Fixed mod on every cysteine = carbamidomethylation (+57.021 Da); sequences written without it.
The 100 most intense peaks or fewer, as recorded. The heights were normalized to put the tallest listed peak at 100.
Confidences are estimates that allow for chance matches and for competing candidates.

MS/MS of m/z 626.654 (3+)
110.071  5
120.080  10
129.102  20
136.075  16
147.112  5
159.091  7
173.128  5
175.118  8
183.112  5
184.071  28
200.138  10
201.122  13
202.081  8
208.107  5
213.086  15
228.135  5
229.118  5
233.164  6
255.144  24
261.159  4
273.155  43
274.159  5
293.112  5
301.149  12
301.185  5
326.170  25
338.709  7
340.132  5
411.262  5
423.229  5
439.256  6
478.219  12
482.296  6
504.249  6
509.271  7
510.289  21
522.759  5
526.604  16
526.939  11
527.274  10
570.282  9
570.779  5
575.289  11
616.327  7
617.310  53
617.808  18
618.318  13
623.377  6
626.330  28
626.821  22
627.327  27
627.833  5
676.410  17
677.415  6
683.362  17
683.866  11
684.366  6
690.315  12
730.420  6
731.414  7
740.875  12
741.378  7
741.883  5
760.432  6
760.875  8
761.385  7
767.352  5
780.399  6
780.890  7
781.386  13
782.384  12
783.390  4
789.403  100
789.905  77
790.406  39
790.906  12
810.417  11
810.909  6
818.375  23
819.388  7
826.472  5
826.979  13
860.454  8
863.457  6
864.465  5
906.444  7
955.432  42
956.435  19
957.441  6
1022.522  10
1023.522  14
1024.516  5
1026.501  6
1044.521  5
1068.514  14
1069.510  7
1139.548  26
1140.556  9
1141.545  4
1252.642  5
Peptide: GSGVPDLIAIHQDASGNAR
Chance of being right: 0.99
Modifications: none | Monoisotopic mass: 1876.9391 Da | Bonds covered: 13 of 18 | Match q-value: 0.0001 | Precursor neutral mass: 1876.940 Da | Order taken from the database: G1-G3, S15-A18
Ion assignments: 110.071 is imm(H), 175.118 is y(1), 184.071 is b(3)-H2O, 202.081 is b(3), 273.155 is a(4), 274.159 is a(4) iso1, 301.149 is b(4), 326.170 is internal PDL, 439.256 is internal PDLI, 478.219 is y(9) 2+, 504.249 is y(5), 510.289 is internal PDLIA, 570.282 is y(11) 2+, 570.779 is y(11) 2+ iso1, 575.289 is y(6), 623.377 is internal PDLIAI, 683.362 is y(13) 2+, 683.866 is y(13) 2+ iso1, 684.366 is y(13) 2+ iso2, 690.315 is y(7), 740.875 is y(14) 2+, 741.378 is y(14) 2+ iso1, 741.883 is y(14) 2+ iso2, 780.399 is y(15)-H2O 2+, 780.890 is y(15)-NH3 2+, 789.403 is y(15) 2+, 789.905 is y(15) 2+ iso1, 790.406 is y(15) 2+ iso2, 790.906 is y(15) 2+ iso3, 818.375 is y(8), 955.432 is y(9), 956.435 is y(9) iso1, 957.441 is y(9) iso2, 1068.514 is y(10), 1069.510 is y(10) iso1, 1139.548 is y(11), 1140.556 is y(11) iso1, 1252.642 is y(12)

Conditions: For digestion, trypsin was used. These are HCD spectra acquired on LTQ Orbitrap.